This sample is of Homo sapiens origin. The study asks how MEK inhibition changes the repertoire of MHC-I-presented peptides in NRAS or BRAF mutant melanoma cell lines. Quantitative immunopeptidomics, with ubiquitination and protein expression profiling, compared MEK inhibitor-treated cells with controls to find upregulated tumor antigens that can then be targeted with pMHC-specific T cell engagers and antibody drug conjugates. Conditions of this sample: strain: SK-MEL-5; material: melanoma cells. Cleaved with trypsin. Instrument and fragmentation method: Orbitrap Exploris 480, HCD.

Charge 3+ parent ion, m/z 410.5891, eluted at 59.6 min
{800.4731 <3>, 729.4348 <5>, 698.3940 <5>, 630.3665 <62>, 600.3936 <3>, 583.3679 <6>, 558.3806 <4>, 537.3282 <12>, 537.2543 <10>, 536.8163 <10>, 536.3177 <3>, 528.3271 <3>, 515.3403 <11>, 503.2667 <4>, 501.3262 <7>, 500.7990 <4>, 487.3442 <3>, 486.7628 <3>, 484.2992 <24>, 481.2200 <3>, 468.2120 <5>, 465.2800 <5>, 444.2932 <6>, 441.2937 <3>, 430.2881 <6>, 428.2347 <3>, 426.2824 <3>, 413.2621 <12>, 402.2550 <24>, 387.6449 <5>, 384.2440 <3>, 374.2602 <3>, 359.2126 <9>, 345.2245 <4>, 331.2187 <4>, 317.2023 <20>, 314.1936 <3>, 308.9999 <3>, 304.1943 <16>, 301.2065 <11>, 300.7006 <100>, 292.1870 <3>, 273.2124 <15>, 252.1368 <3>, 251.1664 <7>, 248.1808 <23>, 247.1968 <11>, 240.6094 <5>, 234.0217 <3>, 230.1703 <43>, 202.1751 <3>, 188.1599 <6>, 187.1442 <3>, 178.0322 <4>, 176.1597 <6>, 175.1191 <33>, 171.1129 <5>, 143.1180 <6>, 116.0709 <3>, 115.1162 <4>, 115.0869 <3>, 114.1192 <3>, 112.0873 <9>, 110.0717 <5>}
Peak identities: Imm-R-NH3 at 112.0873 | y1 at 175.1191 | whole tag at 230.1703 | y4^2 at 251.1664 | a1 at 273.2124 | b1 at 301.2065 | y2-NH3 at 314.1936 | y2 at 331.2187 | y3-NH3 at 413.2621 | y3 at 430.2881 | y8^2 at 465.2800 | y4-NH3 at 484.2992 | b3 at 501.3262 | b8^2 at 528.3271 | b5 at 729.4348 | b6 at 800.4731
Candidate sequences:
- (+229.16)-AISDLAVRR: more likely than not, 80%
Measured neutral mass: 1228.745 Da